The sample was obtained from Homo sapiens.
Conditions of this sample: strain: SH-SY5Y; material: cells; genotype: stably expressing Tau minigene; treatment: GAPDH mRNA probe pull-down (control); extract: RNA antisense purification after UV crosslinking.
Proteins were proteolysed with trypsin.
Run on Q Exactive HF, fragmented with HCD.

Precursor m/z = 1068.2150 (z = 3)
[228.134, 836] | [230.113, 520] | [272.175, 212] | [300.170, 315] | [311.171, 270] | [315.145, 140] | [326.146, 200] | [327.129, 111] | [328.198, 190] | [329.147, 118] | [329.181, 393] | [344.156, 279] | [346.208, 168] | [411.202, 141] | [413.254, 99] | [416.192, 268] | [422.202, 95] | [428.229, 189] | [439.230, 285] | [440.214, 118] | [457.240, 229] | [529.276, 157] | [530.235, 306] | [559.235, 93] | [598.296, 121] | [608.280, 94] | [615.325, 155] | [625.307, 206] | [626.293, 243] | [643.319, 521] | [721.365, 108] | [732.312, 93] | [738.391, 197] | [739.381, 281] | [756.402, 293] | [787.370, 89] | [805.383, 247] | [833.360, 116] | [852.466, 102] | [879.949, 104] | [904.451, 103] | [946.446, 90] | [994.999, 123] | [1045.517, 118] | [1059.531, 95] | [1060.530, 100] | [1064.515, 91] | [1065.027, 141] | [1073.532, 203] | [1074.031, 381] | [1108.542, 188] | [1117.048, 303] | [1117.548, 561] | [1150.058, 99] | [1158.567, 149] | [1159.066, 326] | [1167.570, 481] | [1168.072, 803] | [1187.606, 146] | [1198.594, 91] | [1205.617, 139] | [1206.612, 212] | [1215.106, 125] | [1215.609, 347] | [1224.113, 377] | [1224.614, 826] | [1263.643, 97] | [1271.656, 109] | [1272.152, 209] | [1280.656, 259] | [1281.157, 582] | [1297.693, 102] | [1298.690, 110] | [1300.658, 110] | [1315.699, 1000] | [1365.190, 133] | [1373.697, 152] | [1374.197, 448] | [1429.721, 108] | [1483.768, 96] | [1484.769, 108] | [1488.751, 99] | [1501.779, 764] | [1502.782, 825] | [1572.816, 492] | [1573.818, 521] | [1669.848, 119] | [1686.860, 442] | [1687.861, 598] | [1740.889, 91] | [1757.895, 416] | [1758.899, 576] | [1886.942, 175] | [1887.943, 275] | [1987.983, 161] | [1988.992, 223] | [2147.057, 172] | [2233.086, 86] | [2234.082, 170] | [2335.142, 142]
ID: no reliable match
Precursor neutral mass: 3201.623 Da